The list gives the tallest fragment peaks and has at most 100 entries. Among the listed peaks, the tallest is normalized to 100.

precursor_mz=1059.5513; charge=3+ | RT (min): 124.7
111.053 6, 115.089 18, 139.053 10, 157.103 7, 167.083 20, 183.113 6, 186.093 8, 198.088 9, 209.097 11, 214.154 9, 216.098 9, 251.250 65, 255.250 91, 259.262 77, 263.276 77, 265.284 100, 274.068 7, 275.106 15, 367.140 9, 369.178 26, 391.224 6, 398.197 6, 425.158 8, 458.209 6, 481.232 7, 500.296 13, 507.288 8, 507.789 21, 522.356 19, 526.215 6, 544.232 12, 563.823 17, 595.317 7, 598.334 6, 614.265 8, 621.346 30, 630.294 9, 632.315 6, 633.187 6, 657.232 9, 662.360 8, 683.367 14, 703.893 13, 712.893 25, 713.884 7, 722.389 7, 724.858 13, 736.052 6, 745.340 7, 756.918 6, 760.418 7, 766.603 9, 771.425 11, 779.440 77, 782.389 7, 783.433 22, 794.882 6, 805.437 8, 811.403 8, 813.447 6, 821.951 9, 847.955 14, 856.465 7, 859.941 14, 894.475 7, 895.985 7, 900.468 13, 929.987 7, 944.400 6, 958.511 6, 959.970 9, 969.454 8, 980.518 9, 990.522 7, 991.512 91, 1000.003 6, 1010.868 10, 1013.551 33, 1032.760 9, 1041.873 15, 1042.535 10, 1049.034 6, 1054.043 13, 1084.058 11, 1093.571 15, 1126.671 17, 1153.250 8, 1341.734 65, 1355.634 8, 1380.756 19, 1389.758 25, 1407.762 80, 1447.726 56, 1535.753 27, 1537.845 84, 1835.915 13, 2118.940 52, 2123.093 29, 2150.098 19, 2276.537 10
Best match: [TMTpro]-SPGPEQILNTTLSSPSSNAPDPC[Carbamidomethyl]AK[TMTpro]
Est. probability: 0.90
Chemical formula: C123[13C]14H224N32[15N]4O47S | Cleavages seen: 10 of 24 | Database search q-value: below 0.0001 | Residues whose order the peaks leave open: S1-Q6, L8-T10, T11-L12, P15-S16, S17-A19, P22-C23, A24-K25
Ion assignments:
522.356 y2
632.315 y9^2
779.440 y4
811.403 y13^2
894.475 y5
900.468 b6
959.970 y16-H2O^2
991.512 y6
1013.551 b7
1341.734 b10
1447.726 y11
1537.845 b12-H2O
1835.915 y15

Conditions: The specimen is from Cricetulus griseus. Recorded for this sample: run type: fraction series; strain: CHO-K1 GS; material: cells; extract: tryptic peptides, high pH reversed-phase fraction; fraction: fraction 3. Protease for the digest: trypsin. Tandem mass spectra were obtained on timsTOF Pro.